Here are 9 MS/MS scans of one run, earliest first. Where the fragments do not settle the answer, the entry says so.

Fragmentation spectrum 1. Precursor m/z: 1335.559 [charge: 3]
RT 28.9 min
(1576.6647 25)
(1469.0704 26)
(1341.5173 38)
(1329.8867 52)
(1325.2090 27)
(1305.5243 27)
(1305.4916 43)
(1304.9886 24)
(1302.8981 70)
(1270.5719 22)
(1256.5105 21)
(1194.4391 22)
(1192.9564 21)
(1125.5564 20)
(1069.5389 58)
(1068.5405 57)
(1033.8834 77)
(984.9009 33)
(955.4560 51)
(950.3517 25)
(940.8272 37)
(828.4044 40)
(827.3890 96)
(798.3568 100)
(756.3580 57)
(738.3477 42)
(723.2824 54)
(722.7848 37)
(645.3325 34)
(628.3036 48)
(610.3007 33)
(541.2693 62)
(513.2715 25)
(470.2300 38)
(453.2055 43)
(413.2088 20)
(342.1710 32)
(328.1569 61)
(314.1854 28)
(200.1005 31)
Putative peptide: AAAGAQASQAQLGEAAGPASETPAGTES(ph)PHSSAS(ph)PC(cam)QEHK
ID confidence: tentative, 45%
Other contenders: AAAGAQASQAQLGEAAGPASETPAGT(ph)ESPHSSAS(ph)PC(cam)QEHK (doubtful, 10%); AAAGAQASQAQLGEAAGPASETPAGTES(ph)PHSS(ph)ASPC(cam)QEHK (doubtful, 10%); AAAGAQASQAQLGEAAGPASETPAGTES(ph)PHS(ph)SASPC(cam)QEHK (doubtful, 10%); none of these (doubtful, 25%)
These differ only in where the modification sits.
Neutral mass: 4003.655 Da
Peak assignments under the best match:
413.2088: y3
798.3568: y6
722.7848: y12^2
1033.8834: y18^2
1304.9886: y24^2
1469.0704: y28^2
342.1710: b5
470.2300: b6
541.2693: b7
628.3036: b8
756.3580: b9
827.3890: b10
955.4560: b11
1068.5405: b12
1125.5564: b13
940.8272: y16-H2O^2
984.9009: y18-H3PO4^2
453.2055: b6-NH3
610.3007: b8-H2O
738.3477: b9-H2O
513.2715: a7
1302.8981: precursor-H3PO4^3
1329.8867: precursor-NH3^3
200.1005: int(AQ)
328.1569: int(QAQ)
723.2824: y12^2 isotope
1069.5389: b12 isotope
1305.4916: y24^2 isotope

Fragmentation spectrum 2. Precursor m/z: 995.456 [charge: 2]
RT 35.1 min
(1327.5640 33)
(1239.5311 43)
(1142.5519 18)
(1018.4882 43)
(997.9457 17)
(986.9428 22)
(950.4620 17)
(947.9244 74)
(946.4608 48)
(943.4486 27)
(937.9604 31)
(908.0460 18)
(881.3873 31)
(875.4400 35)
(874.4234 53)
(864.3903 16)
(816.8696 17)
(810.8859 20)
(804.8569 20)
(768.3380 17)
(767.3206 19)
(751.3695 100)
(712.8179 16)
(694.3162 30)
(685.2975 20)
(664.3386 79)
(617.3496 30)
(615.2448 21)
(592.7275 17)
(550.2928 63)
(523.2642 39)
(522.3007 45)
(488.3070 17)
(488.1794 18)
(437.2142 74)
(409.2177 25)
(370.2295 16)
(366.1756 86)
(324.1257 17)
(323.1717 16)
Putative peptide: LDHALNSPTS(ph)PC(cam)EEVIK
ID confidence: fairly confident, 95%
Other contenders: none found
Organism: Homo sapiens
Neutral mass: 1988.897 Da
Stretches of unproven order: L1-D2, P8-S10, P11-C12, E14-K17
Peak assignments:
488.3070: y4
617.3496: y5
874.4234: y7
1239.5311: y10
881.3873: y15^2
366.1756: b3
437.2142: b4
550.2928: b5
664.3386: b6
751.3695: b7
943.4486: y8-H3PO4
768.3380: y13-H2O^2
1018.4882: b10-H3PO4
767.3206: b14-H3PO4^2
816.8696: b15-H3PO4^2
409.2177: a4
522.3007: a5
946.4608: precursor-H3PO4^2
986.9428: precursor-NH3^2
615.2448: int(PC(cam)EEV)

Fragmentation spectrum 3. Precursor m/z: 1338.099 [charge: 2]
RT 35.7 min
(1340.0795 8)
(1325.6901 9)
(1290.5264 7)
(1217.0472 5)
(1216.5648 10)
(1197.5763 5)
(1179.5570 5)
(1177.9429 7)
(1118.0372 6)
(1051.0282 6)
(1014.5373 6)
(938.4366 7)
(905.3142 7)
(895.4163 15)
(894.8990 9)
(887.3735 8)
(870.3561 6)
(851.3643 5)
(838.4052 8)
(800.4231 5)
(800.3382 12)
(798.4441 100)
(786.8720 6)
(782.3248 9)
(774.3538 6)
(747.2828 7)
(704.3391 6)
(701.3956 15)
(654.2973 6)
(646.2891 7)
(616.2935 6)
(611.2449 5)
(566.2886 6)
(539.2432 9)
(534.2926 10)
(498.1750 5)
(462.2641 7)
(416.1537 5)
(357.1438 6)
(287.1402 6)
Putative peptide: DQPDGSSLSPAQS(ph)PSQSQPPAASSLR
ID confidence: leaning, 80%
Other contenders: DQPDGSSLSPAQSPSQS(ph)QPPAASSLR (doubtful, 5%); none of these (doubtful, 15%)
These differ only in where the modification sits.
Organism: Homo sapiens
Neutral mass: 2674.183 Da
Peak assignments under the best match:
462.2641: y4
701.3956: y7
798.4441: y8
1325.6901: y13
938.4366: y18^2
1216.5648: y24^2
800.3382: b8
887.3735: b9
782.3248: b8-H2O
870.3561: b9-NH3
357.1438: int(PDGS)

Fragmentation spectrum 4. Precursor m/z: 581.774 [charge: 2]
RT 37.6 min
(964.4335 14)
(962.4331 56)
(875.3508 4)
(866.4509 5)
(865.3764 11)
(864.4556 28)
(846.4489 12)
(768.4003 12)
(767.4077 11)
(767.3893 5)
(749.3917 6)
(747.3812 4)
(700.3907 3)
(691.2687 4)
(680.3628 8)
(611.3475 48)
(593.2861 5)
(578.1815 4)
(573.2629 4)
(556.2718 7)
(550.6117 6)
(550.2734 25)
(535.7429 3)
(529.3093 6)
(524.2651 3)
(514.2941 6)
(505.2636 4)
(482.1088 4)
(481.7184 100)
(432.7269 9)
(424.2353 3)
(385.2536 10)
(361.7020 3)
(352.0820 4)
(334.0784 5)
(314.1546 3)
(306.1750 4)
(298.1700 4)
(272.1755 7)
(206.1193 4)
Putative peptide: SLPSS(ph)PELPR
ID confidence: fairly confident, 85%
Other contenders: SLPS(ph)SPELPR (doubtful, 15%)
These differ only in where the modification sits.
Organism: Homo sapiens
Neutral mass: 1161.533 Da
Stretches of unproven order: S1-L2, S4-S5, L8-R10
Peak assignments under the best match:
385.2536: y3
514.2941: y4
611.3475: y5
306.1750: y5^2
865.3764: y7
962.4331: y8
481.7184: y8^2
298.1700: b3
680.3628: y6-H3PO4
767.4077: y7-H3PO4
864.4556: y8-H3PO4
432.7269: y8-H3PO4^2
573.2629: precursor-NH3^2
578.1815: int(PSS(ph)PE)
691.2687: int(PSS(ph)PEL)

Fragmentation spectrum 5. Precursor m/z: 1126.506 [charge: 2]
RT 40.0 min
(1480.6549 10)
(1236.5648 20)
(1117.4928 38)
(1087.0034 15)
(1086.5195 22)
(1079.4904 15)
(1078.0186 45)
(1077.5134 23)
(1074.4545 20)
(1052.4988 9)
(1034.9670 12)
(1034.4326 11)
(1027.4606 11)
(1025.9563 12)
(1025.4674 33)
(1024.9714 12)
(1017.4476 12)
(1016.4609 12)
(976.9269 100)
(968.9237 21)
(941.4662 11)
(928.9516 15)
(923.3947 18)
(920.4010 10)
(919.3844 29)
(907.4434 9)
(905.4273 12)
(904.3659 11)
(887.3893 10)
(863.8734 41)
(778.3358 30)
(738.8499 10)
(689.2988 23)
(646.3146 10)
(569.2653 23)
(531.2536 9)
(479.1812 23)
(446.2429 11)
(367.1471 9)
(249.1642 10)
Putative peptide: IADPEHDHTGFLTEY(ph)VATR
ID confidence: fairly confident, 90%
Other contenders: none found
Organism: Homo sapiens
Neutral mass: 2250.997 Da
Stretches of unproven order: I1-A2, P4-E5, H6-D7, H8-T9, G10-L12, T13-E14, Y15-R19
Peak assignments:
689.2988: y5
919.3844: y7
1236.5648: y10
863.8734: y14^2
976.9269: y16^2
1034.4326: y17^2
778.3358: b7
1016.4609: b9
1077.5134: precursor-H3PO4^2
1117.4928: precursor-H2O^2
1078.0186: precursor-H3PO4^2 isotope

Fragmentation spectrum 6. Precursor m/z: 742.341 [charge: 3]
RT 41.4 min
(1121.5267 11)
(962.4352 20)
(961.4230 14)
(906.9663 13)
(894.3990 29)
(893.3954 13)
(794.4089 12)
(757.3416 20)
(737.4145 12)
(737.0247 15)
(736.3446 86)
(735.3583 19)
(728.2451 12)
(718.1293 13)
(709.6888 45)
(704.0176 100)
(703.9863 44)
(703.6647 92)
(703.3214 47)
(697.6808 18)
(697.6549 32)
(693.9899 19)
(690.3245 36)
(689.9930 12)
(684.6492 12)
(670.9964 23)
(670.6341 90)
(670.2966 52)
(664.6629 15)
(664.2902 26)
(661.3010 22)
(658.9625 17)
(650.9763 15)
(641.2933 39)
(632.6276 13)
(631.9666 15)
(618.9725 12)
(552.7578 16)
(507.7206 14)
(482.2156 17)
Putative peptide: S(ph)ASSLNHTILAGVHSNDHSVV
ID confidence: tentative, 55%
Other contenders: SASS(ph)LNHTILAGVHSNDHSVV (doubtful, 15%); SAS(ph)SLNHTILAGVHSNDHSVV (doubtful, 15%); none of these (doubtful, 15%)
These differ only in where the modification sits.
Organism: Homo sapiens
Neutral mass: 2224.001 Da
Peak assignments under the best match:
757.3416: y7
894.3990: y8
1121.5267: y11
906.9663: y17^2
552.7578: b10^2
961.4230: b18^2
709.6888: precursor-H3PO4^3
736.3446: precursor-H2O^3

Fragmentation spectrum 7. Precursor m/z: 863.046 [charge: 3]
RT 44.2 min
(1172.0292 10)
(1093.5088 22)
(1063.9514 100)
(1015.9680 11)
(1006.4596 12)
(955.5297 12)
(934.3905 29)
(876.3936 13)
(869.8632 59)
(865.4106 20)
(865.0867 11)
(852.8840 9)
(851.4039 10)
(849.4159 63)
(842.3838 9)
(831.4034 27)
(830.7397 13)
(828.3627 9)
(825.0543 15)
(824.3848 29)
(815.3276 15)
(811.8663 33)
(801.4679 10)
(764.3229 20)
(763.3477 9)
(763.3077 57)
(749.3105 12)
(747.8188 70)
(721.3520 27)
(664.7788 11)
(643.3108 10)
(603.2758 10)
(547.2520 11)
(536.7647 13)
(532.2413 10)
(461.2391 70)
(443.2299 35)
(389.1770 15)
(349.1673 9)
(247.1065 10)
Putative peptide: VM(ox)TIPYQPM(ox)PASS(ph)PVIC(cam)AGGQDR
ID confidence: leaning, 65%
Other contenders: VM(ox)TIPYQPM(ox)PAS(ph)SPVIC(cam)AGGQDR (doubtful, 25%)
These differ only in where the modification sits.
Organism: Homo sapiens
Neutral mass: 2586.116 Da
Peak assignments under the best match:
532.2413: y5
603.2758: y6
763.3077: y7
876.3936: y8
536.7647: y10^2
747.8188: y14^2
869.8632: y16^2
1063.9514: y19^2
247.1065: b2
461.2391: b4
721.3520: b6
849.4159: b7
1093.5088: b9
443.2299: b4-H2O
831.4034: b7-H2O
389.1770: int(PYQ)

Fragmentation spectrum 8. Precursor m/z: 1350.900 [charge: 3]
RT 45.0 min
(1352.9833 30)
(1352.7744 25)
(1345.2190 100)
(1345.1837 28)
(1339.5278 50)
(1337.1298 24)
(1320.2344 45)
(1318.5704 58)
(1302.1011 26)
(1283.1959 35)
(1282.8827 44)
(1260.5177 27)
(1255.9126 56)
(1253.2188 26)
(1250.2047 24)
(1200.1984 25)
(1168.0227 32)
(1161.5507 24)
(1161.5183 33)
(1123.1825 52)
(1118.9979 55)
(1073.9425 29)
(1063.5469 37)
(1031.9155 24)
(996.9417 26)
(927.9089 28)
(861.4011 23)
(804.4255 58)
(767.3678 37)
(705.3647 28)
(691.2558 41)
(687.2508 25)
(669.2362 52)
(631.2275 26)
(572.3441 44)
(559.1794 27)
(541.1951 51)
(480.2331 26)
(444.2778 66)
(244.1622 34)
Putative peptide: YVES(ph)DDEKPLDDETVNEDASNENSENDITMQSLPK
ID confidence: fairly confident, 85%
Other contenders: none of these (doubtful, 15%)
Organism: Homo sapiens
Neutral mass: 4049.678 Da
Stretches of unproven order: Y1-S4, D5-T14, V15-E17, D18-I28, T29-M30, S32-L33, P34-K35
Peak assignments:
244.1622: y2
444.2778: y4
572.3441: y5
804.4255: y7
996.9417: y18^2
1168.0227: y21^2
559.1794: b4
691.2558: b6-H3PO4
1073.9425: b19-H3PO4^2
1339.5278: b24-H3PO4^2
1345.2190: precursor-NH3^3

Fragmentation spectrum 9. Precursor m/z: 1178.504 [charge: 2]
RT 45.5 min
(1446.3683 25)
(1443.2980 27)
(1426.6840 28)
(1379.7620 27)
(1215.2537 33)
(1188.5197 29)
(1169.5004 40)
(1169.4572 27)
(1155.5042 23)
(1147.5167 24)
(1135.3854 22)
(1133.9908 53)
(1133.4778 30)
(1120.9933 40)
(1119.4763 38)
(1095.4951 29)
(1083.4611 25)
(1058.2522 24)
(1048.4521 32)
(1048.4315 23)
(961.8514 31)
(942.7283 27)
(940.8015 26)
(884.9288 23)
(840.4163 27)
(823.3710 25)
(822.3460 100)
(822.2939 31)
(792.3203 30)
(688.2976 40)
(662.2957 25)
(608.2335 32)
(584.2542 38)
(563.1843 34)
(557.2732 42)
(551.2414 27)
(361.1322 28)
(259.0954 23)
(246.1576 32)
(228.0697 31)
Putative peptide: SAMDSPVPASM(ox)FAPEPSS(ph)PGAAR
ID confidence: tentative, 45%
Other contenders: SAMDSPVPASM(ox)FAPEPS(ph)SPGAAR (doubtful, 10%); none of these (tentative, 45%)
These differ only in where the modification sits.
Neutral mass: 2354.993 Da
Peak assignments under the best match:
246.1576: y2
822.3460: y8
1048.4521: y10
1119.4763: y11
688.2976: b7
551.2414: y11-H2O^2
1169.5004: precursor-H2O^2

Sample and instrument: The sample material stems from Homo sapiens. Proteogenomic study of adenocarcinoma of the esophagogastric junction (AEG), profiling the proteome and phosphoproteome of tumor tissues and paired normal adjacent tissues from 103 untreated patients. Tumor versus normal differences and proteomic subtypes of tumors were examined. Proteolysis was carried out with trypsin. Instrument | autoflex.